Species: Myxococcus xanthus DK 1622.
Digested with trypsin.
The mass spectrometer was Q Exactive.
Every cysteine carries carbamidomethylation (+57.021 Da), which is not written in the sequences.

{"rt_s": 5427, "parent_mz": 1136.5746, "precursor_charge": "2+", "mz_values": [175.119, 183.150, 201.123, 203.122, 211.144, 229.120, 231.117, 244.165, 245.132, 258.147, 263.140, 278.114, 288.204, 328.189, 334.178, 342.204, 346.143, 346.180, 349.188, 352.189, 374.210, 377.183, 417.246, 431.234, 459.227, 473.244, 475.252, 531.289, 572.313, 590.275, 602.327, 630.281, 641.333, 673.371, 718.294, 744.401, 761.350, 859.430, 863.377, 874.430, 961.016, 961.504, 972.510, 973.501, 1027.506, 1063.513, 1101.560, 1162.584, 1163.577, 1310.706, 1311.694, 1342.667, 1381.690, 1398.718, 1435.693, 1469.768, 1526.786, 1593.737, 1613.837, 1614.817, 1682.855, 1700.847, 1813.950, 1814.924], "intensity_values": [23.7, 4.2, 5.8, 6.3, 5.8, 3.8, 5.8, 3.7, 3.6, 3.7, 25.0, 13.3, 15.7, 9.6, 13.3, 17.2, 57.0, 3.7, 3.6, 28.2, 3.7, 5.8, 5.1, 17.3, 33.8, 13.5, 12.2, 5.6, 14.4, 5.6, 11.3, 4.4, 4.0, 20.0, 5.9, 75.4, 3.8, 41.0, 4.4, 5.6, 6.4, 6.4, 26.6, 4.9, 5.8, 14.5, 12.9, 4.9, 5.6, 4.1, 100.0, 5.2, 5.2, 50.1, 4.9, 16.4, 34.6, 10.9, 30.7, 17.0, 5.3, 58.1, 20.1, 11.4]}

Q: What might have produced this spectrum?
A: MVDLLSSGASPLELN[Deamidated]AAANEIR
Estimated confidence: high
Runners-up: none found

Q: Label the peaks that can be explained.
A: y12 (1311.694), y7 (744.401), y17 (1700.847), b3 (346.143), y13 (1398.718), y8 (859.430), y15 (1526.786), b4 (459.227), y16 (1613.837), y9 (972.510), y1 (175.119), y18 (1813.950), y6 (673.371), a4 (431.234), int(DLL) (342.204), y14 (1469.768), y2 (288.204), b5 (572.313), y10 (1101.560), y5 (602.327), int(VDL) (328.189), a2 (203.122), int(PL) (211.144), int(LS) (201.123), b2 (231.117), b9 (874.430), y4 (531.289), y17-18 (1682.855), y13-17 (1381.690), y3 (417.246), int(PL-28) (183.150), b6-18 (641.333), int(DL) (229.120)

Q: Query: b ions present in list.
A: b2, b3, b4, b5 and b9.